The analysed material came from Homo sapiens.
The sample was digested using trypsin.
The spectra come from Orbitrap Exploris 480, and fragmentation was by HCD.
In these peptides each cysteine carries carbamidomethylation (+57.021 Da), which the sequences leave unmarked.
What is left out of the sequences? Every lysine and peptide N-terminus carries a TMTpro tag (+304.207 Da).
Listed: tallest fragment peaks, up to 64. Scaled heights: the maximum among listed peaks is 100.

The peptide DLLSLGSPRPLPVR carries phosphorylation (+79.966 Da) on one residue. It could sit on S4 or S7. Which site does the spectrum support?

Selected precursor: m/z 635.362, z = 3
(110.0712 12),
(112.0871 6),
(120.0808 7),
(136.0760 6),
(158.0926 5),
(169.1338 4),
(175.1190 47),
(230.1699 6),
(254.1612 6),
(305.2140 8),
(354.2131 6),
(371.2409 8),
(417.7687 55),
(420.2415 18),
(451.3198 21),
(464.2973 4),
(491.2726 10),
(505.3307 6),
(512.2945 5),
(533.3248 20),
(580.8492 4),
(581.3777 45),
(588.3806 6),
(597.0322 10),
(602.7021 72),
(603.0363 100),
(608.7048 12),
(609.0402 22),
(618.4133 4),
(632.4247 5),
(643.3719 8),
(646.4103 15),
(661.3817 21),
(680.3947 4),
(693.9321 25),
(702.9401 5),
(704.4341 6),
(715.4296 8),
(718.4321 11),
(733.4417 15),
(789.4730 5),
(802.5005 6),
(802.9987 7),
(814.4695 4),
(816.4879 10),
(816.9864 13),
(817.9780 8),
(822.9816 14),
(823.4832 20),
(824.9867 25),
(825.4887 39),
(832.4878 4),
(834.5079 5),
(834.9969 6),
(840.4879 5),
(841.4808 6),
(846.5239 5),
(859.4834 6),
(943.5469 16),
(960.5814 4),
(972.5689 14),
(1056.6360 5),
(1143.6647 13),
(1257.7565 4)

It is on S7, making the peptide DLLSLGS(ph)PRPLPVR. A fit to b4 at 733.4417 and b5 at 846.5239 is obtained with S7 and not with S4.

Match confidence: secure, 99%
Matched peaks: 175.1190 y1 +R; 371.2409 y3 +PV; 581.3777 y5 +PL; 417.7687 y7^2+ +PR; 420.2415 b1 +D; 533.3248 b2 +L; 646.4103 b3 +L; 733.4417 b4 +S; 846.5239 b5 +L; 158.0926 y1-NH3; 354.2131 y3-NH3; 960.5814 y9-H3PO4; 580.8492 y11-H3PO4^2+; 693.9321 y13-H3PO4^2+; 715.4296 b4-H2O; 972.5689 b7-H3PO4; 718.4321 b11-H3PO4^2+; 816.4879 b13-H3PO4^2+; 505.3307 a2; 618.4133 a3; 602.7021 precursor-H3PO4^3+; 254.1612 int. PR; 464.2973 int. PRPL; 112.0871 Imm-R-NH3; 305.2140 tag ion; 603.0363 precursor-H3PO4^3+ iso1; 816.9864 b13-H3PO4^2+ iso1